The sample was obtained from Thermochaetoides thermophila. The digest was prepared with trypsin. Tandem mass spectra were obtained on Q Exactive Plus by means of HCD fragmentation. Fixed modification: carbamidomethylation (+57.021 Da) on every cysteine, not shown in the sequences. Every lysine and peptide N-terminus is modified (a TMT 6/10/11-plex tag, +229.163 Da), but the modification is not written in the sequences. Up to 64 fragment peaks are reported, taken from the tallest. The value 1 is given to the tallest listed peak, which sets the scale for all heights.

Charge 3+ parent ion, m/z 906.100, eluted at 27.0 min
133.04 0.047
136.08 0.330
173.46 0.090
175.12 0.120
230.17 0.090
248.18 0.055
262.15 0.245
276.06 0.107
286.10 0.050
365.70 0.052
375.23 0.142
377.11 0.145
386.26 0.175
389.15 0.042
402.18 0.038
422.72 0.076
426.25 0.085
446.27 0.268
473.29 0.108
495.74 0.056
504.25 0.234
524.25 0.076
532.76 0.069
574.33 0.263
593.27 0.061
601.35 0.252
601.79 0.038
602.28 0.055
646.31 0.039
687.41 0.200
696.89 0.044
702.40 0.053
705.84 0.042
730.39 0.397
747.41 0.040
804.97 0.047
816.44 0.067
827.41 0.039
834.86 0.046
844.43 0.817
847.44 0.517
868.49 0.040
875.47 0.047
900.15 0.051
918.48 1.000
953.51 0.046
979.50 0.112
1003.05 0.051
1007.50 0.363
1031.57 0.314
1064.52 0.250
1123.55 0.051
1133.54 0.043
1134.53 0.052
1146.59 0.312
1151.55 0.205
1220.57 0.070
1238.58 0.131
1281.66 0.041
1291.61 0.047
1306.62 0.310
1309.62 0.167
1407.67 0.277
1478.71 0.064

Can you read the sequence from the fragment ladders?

The precursor at m/z 906.100 with charge 3+ has a neutral mass of 2715.278 Da.

We read the y series from the C-terminus, starting from water plus a proton (19.018):
y1 175.12: +156.10 = R
y2 262.15: +87.03 = S
y3 375.23: +113.08 = L/I
y4 446.27: +71.04 = A
y5 574.33: +128.06 = Q
y6 687.41: +113.08 = L/I
y7 847.44: +160.03 = C(+57.02)
y8 918.48: +71.04 = A
y9 1031.57: +113.09 = L/I
y10 1146.59: +115.02 = D
y11 1306.62: +160.03 = C(+57.02)
y12 1407.67: +101.05 = T
y13 1478.71: +71.04 = A
What remains between the final y ion and the whole peptide (MH+)? 1237.58 = residues not identified by this step

b series read N-terminus first; origin at a proton (1.007):
b 386.26: +385.25 = a gap (could be R, or G + V, after taking off the terminal +229.16, in either order)
b 473.29: +87.03 = S
b 601.35: +128.06 = Q
b 730.39: +129.04 = E
b 844.43: +114.04 = N
b 1007.50: +163.07 = Y
b 1064.52: +57.02 = G
b 1151.55: +87.03 = S
b 1238.58: +87.03 = S
b 1309.62: +71.04 = A

Together the steps give {385.25}SQENYGSSATCDLACLQALSR, with each open stretch written as its mass. Any L could be I.

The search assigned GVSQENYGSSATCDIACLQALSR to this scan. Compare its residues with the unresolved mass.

385.25 = [TMT6plex]-GV (calculated 385.253)
Calculated mass 2715.280 Da; observed 2715.278 Da.

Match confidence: 0.99
Ion assignments:
133.04	imm C(cam)
136.08	imm Y
175.12	y1
230.17	intact tag
262.15	y2
276.06	internal-CD
375.23	y3
377.11	internal-TCD
386.26	b2
389.15	internal-CDI
402.18	internal-CLQ
446.27	y4
473.29	b3
574.33	y5
601.35	b4
687.41	y6
702.40	a5
730.39	b5
816.44	a6
827.41	b6-NH3
844.43	b6
847.44	y7
918.48	y8
979.50	a7
1007.50	b7
1031.57	y9
1064.52	b8
1123.55	a9
1133.54	b9-H2O
1134.53	b9-NH3
1146.59	y10
1151.55	b9
1220.57	b10-H2O
1238.58	b10
1291.61	b11-H2O
1306.62	y11
1309.62	b11
1407.67	y12
1478.71	y13